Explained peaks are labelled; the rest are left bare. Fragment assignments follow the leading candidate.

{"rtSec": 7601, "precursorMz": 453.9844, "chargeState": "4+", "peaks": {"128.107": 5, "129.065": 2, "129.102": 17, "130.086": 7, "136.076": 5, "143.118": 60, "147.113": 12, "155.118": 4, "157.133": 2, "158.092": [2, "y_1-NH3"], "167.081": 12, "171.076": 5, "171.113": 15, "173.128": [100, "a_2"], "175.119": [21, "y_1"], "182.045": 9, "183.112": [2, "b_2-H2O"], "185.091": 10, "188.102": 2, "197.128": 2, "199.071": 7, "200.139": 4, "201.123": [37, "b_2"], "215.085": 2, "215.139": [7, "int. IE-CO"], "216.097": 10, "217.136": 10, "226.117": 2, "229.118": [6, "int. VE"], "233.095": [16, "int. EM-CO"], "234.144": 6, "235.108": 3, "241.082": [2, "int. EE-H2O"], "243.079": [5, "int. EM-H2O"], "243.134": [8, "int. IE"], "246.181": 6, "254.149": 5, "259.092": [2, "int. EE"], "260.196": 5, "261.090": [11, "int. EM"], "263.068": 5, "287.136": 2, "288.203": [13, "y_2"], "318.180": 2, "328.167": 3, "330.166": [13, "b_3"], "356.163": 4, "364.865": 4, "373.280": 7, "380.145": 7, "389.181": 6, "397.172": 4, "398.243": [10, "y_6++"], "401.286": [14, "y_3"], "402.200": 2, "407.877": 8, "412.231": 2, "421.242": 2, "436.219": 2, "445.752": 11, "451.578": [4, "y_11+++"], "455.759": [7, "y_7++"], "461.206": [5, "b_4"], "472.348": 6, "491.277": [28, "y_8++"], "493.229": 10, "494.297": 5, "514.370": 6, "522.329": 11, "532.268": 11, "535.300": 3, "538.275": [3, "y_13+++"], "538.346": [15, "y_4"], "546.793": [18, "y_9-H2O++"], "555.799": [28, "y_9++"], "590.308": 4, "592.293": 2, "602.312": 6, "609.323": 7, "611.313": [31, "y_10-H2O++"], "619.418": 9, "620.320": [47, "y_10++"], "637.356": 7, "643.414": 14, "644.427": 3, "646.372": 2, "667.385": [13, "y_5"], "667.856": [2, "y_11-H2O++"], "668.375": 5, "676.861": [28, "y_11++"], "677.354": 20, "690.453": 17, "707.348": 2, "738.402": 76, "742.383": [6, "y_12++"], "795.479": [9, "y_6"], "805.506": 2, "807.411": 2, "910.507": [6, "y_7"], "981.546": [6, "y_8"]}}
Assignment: TVEMIEEADKEHLIR - 99%
Elemental formula: C77H129N21O27S | Calculated monoisotopic mass: 1811.9087 Da | Mass error: -0.1 ppm | Explained intensity: 50% | Bonds covered: 13 of 14 | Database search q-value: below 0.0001 | Precursor neutral mass: 1811.908 Da | Order not fixed by the main ion series: T1-V2

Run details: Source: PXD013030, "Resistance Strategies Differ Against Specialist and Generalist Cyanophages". The sample: organism: Synechococcus; treatment: cyanophage infection. The peptides come from proteins digested with trypsin. MS instrument: Q Exactive | fragmentation: HCD.